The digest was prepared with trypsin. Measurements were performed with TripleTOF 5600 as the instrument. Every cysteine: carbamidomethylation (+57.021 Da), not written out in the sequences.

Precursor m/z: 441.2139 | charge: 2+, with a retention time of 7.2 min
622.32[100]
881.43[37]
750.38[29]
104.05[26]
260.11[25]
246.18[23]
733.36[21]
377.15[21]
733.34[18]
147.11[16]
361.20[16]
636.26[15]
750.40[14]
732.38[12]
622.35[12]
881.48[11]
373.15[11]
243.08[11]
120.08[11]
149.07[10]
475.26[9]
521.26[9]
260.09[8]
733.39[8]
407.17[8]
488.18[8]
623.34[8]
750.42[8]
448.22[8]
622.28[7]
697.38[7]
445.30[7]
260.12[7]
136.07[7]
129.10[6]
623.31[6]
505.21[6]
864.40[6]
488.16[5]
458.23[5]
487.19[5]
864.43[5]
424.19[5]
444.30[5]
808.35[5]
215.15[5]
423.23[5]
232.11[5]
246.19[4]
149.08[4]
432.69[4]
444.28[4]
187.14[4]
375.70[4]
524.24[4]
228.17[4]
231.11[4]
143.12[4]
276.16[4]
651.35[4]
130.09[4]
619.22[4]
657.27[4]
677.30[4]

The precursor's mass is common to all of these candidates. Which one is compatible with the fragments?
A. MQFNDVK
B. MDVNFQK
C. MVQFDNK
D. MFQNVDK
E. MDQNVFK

A = MQFNDVK. Matched b and y ions per candidate: 10 for A, 3 for B, 3 for C, 6 for D and 3 for E.

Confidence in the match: 99%
Assigned peaks: 147.11 -> y1, 246.18 -> y2, 361.20 -> y3, 475.26 -> y4, 622.32 -> y5, 750.38 -> y6, 375.70 -> y6++, 260.11 -> b2, 407.17 -> b3, 636.26 -> b5, 129.10 -> y1-H2O, 130.09 -> y1-NH3, 228.17 -> y2-H2O, 458.23 -> y4-NH3, 732.38 -> y6-H2O, 733.34 -> y6-NH3, 243.08 -> b2-NH3, 619.22 -> b5-NH3, 232.11 -> a2, 377.15 -> internal-FND, 104.05 -> Imm-M, 120.08 -> Imm-F